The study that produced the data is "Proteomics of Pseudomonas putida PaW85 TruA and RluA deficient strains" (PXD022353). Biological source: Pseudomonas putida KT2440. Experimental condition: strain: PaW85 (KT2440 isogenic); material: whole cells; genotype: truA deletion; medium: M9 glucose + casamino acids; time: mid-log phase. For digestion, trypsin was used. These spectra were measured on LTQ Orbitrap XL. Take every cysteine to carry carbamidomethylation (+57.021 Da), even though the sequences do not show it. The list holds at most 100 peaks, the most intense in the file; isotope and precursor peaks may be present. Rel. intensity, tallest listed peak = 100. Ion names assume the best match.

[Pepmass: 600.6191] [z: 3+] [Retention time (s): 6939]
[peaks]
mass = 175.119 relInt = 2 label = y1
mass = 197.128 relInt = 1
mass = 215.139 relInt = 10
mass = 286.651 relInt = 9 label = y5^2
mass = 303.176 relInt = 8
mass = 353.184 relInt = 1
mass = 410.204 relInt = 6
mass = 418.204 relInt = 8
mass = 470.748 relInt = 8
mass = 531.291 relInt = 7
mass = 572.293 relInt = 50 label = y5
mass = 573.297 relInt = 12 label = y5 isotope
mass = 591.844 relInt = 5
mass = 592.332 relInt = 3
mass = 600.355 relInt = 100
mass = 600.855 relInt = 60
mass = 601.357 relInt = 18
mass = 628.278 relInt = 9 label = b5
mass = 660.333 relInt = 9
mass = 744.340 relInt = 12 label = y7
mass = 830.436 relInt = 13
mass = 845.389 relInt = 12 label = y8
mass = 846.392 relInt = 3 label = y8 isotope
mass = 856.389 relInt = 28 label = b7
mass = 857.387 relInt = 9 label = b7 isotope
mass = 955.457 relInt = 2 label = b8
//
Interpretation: DRNQNLDVTGDPWGGR (confidence 90%)
Modifications: none
Mass error: +0.4 ppm
Matched intensity: 36%
Bonds covered: 6 of 15
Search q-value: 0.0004
Precursor neutral mass: 1798.835 Da